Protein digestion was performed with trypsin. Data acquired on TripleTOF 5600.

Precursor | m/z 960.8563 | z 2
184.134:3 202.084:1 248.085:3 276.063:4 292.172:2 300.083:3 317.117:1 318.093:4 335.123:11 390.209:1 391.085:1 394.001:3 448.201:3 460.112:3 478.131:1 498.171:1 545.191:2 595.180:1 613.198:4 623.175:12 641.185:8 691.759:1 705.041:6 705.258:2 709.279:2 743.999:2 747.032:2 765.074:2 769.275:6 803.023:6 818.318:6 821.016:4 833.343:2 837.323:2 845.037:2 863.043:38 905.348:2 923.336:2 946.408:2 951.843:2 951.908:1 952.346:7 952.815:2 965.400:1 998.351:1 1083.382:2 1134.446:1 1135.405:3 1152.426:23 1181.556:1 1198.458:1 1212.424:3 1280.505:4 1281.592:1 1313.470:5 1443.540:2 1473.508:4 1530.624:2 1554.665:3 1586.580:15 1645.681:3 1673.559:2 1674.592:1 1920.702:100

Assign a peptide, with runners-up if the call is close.
DC(cam)DSYKPGC(cam)ETC(cam)ISND
Conf.: secure

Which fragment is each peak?
  1920.702 parent
  1152.426 y10
  1586.580 b13
  623.175 b5-H2O
  335.123 y3
  641.185 b5
  952.346 parent-NH3++
  769.275 b6
  1313.470 b11
  1473.508 b12
  276.063 b2
  1280.505 y11
  318.093 y3-NH3
  1135.405 y10-NH3
  460.112 b4-H2O
  1212.424 b10
  248.085 y2
  448.201 y4
  905.348 b8-H2O
  709.279 y6
  1083.382 b9
  951.843 parent-H2O++
  1530.624 y13
  837.323 b14++
  391.085 b3
  478.131 b4
  998.351 y8